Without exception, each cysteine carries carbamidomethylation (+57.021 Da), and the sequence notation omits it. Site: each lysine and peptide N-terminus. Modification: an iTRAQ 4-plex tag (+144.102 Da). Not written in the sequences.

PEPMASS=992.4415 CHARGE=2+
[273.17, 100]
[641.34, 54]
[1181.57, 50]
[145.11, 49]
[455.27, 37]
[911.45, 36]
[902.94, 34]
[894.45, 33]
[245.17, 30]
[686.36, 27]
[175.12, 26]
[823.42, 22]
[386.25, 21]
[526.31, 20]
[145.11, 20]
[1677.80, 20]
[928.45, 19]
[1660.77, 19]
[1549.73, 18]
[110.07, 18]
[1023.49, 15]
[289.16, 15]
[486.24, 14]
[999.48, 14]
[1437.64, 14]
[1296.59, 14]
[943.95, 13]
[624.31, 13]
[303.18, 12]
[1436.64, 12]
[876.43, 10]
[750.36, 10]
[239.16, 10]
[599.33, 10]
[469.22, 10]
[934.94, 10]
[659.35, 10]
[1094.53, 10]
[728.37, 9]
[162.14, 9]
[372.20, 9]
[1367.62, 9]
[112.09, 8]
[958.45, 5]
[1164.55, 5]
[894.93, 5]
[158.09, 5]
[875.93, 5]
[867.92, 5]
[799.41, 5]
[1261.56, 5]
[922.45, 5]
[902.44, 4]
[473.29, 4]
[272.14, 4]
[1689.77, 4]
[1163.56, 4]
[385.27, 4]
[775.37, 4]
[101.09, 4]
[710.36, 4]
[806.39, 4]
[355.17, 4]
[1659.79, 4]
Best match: QLSADS(+79.97)AEAHSLNM(+15.99)NR
Probability correct: 0.65
Runners-up: QLS(+79.97)ADSAEAHSLNM(+15.99)NR (confidence 0.30)
Species: Mus musculus
Peak assignments, taking the likeliest candidate:
273.17 → b1
641.34 → b5-H2O
145.11 → cleaved tag
455.27 → b3-H2O
894.45 → y8-CH4SO
245.17 → a1
686.36 → y6-CH4SO
175.12 → y1
823.42 → y7-CH4SO
386.25 → b2
526.31 → b4-H2O
928.45 → b8-H3PO4
110.07 → imm. H
1023.49 → y9-CH4SO
289.16 → y2
486.24 → y4-CH4SO
999.48 → b9-H3PO4
750.36 → y6
599.33 → y5-CH4SO
659.35 → b5
1094.53 → y10-CH4SO
728.37 → b6-H3PO4
372.20 → y3-CH4SO
112.09 → imm. R-NH3
958.45 → y8
158.09 → y1-NH3
799.41 → b7-H3PO4
473.29 → b3
272.14 → y2-NH3

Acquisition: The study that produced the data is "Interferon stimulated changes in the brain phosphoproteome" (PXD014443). Sampled organism(s): Mus musculus. Recorded for this sample: material: primary astrocytes; extract: singly phosphorylated peptides; fraction: 2. Proteins were digested with trypsin. MS used: Q Exactive.